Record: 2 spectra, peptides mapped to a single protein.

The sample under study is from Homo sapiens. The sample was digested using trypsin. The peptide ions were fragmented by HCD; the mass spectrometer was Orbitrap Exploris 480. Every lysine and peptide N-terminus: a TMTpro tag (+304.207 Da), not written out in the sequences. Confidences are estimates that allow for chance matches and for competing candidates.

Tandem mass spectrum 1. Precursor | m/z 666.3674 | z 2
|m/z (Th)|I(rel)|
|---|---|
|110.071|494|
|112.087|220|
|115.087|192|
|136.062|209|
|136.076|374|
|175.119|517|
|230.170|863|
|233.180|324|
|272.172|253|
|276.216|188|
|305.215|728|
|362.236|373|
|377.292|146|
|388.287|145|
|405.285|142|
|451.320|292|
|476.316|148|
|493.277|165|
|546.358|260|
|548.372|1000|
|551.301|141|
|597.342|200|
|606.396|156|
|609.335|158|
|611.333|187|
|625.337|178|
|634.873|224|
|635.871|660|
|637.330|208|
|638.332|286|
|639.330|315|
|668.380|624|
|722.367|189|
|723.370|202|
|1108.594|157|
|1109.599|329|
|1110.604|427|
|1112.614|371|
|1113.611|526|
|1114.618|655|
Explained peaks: y1 +K 451.320, y2 +P 548.372, b1 +G 362.236, b2 +M 493.277, b4 +GS 637.330, a4 609.335, tag ion 305.215
Proposed peptide: GMGSM[+15.9949]PK [confident, 99%]

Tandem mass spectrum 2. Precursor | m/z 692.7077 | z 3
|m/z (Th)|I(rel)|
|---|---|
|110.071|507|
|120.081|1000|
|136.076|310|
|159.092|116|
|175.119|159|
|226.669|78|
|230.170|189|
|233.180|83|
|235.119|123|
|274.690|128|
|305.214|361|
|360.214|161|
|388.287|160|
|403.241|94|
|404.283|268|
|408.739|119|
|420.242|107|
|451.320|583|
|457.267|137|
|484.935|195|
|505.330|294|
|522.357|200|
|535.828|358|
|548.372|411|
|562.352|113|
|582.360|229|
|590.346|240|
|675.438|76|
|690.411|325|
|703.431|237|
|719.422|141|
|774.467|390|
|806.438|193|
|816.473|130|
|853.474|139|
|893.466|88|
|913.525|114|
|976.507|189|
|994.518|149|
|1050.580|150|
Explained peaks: y1 +K 451.320, y2 +P 548.372, y2++ 274.690, b1 +V 404.283, b2 +T 505.330, b4 +WD 806.438, b5 +S 893.466, b6 +T 994.518, b6-H2O 976.507, imm F 120.081, imm W 159.092, tag ion 305.214
Proposed peptide: VTWDSTFCAVNPK [confident, 99%]

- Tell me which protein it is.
  Coronin-1B (CORO1B, Q9BR76).

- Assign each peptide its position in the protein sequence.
  VTWDSTFCAVNPK (34-46), GMGSMPK (318-324).

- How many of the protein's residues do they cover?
  Residues covered: 20; residues in the protein: 489; coverage: 4%.